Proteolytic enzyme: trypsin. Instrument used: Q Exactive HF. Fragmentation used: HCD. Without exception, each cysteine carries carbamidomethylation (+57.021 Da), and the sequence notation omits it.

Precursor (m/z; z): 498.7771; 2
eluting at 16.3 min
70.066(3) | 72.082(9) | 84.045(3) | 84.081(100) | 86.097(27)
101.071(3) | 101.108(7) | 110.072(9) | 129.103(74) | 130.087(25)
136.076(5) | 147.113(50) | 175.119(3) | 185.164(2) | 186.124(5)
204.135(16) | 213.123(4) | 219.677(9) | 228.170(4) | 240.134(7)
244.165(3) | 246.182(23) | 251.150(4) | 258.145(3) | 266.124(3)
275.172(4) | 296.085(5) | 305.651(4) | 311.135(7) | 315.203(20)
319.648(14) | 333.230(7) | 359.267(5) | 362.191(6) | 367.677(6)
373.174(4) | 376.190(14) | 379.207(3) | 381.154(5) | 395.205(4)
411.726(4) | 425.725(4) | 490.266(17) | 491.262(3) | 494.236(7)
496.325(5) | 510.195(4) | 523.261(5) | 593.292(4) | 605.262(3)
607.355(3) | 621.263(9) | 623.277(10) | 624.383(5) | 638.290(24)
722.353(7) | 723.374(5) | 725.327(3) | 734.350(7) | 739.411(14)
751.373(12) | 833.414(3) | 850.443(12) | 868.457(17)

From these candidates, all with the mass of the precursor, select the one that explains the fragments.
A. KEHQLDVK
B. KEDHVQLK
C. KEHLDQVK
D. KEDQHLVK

D (KEDQHLVK). How many b and y ions does each candidate match? 11 for A, 9 for B, 10 for C and 15 for D.

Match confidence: firm, 99%
Fragment assignments: 84.081 (imm. K-NH3) | 129.103 (y1-H2O) | 147.113 (y1) | 86.097 (imm. L/I) | 130.087 (y1-NH3) | 638.290 (b5) | 246.182 (y2) | 868.457 (y7) | 490.266 (prec-NH3 2+) | 319.648 (b5 2+) | 739.411 (y6) | 376.190 (b6 2+) | 751.373 (b6) | 850.443 (b7) | 621.263 (b5-NH3) | 72.082 (imm. V) | 110.072 (imm. H) | 494.236 (int. DQHL) | 240.134 (b2-H2O) | 311.135 (b5-NH3 2+) | 101.108 (a1) | 734.350 (b6-NH3) | 367.677 (b6-NH3 2+) | 359.267 (y3) | 381.154 (int. DQH) | 624.383 (y5) | 496.325 (y4) | 425.725 (b7 2+) | 373.174 (b3) | 510.195 (int. EDQH) | 228.170 (y2-H2O) | 251.150 (int. HL) | 84.045 (imm. E-H2O) | 258.145 (b2) | 607.355 (y5-NH3) | 833.414 (b7-NH3) | 101.071 (imm. Q) | 266.124 (int. QH) | 379.207 (int. QHL)